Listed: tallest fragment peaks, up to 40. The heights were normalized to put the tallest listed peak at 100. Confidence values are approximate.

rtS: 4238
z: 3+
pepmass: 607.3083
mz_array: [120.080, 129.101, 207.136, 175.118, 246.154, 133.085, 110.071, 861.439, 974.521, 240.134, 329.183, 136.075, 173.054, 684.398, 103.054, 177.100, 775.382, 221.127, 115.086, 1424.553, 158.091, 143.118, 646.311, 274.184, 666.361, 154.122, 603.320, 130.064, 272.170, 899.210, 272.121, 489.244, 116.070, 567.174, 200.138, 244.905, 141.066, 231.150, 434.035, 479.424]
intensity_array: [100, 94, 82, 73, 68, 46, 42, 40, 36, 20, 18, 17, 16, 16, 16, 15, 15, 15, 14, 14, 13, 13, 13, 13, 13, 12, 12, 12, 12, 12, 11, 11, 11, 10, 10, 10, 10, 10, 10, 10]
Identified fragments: immonium F 120.080 | y1-NH3 158.091 | b2 173.054 | y1 175.118 | y2 246.154 | b3 272.121 | y6 646.311 | y8 861.439 | y9 974.521
Top hit: DGVGFDGVVLSKLDGDAR - fairly confident
Formula: C78H126N22O28
Monoisotopic mass: 1818.9112 Da
Matched intensity: 38%
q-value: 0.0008
Protein's organism: Streptomyces coelicolor
Order not shown by the fragments: D1-G2, G4-V9, S11-K12, L13-D16

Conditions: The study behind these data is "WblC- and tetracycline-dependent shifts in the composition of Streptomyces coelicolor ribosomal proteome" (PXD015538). The sample derives from Streptomyces coelicolor A3(2). The sample: strain: A3(2); material: 70S ribosome fraction; genotype: wild type; treatment: untreated. Protein cleavage by trypsin. Acquired on Q Exactive with HCD.